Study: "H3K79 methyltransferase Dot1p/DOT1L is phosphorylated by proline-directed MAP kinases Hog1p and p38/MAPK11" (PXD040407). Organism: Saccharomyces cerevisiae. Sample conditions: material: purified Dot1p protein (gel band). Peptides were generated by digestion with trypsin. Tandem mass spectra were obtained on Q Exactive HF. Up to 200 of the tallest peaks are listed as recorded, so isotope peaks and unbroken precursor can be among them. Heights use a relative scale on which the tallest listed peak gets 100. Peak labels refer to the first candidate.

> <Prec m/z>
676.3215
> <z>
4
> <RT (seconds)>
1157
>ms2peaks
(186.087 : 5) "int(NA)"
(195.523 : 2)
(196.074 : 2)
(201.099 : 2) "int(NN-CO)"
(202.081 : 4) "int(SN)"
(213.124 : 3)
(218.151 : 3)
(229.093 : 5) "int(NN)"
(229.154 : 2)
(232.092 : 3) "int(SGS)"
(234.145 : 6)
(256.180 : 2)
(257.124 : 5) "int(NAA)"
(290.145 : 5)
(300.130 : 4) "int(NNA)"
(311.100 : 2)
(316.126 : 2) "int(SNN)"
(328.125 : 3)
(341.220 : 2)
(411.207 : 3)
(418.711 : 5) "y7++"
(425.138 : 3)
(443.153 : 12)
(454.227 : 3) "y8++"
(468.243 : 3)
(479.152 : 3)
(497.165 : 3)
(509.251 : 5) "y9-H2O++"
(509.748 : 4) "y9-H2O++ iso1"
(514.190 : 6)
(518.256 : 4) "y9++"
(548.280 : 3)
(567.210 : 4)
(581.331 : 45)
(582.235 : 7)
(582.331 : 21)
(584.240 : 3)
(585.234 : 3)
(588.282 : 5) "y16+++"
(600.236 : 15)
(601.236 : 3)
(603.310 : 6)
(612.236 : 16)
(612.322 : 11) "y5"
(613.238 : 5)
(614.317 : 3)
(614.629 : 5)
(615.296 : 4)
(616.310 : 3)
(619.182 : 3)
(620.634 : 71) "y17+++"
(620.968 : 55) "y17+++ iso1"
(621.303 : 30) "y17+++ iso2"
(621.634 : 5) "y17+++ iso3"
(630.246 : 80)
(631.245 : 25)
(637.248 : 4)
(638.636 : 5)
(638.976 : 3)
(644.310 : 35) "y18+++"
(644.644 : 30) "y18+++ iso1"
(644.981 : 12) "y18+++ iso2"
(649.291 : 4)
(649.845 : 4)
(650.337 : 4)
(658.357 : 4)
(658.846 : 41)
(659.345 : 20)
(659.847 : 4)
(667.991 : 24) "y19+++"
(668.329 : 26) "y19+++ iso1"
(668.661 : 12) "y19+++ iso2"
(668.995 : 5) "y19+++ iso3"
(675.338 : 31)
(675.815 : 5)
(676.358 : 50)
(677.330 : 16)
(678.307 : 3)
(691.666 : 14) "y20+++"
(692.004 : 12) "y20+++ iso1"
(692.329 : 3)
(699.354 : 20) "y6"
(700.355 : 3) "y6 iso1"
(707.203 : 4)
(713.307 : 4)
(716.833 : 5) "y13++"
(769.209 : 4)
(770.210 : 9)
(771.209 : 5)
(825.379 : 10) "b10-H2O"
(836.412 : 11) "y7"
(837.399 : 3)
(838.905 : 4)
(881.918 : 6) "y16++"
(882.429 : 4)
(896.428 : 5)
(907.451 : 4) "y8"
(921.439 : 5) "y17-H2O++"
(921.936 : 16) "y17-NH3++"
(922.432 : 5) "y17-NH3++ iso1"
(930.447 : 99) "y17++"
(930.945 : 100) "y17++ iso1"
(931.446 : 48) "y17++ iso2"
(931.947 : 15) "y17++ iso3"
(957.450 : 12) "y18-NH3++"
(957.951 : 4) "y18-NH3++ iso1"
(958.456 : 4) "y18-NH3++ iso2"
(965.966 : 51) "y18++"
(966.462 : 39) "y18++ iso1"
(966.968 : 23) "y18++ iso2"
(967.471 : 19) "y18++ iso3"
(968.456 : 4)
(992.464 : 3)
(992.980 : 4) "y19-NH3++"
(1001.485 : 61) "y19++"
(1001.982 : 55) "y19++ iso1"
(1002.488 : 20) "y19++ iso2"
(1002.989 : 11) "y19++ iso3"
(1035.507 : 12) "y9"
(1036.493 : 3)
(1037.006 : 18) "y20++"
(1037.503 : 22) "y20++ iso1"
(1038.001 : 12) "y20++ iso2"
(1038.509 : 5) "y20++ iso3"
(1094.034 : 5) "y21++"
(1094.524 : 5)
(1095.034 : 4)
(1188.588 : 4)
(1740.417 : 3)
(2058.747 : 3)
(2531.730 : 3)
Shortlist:
* GISGSNNAAAPSSRPGQDQAHSHQTAR | probable, 90%
Elemental formula: C107H172N42O41; Mass error: -3.6 ppm; Intensity explained: 65%; Backbone bonds with an ion: 12 of 26; Organism: Saccharomyces cerevisiae; Observed mass: 2701.257 Da; Specificity: one end was not made by the enzyme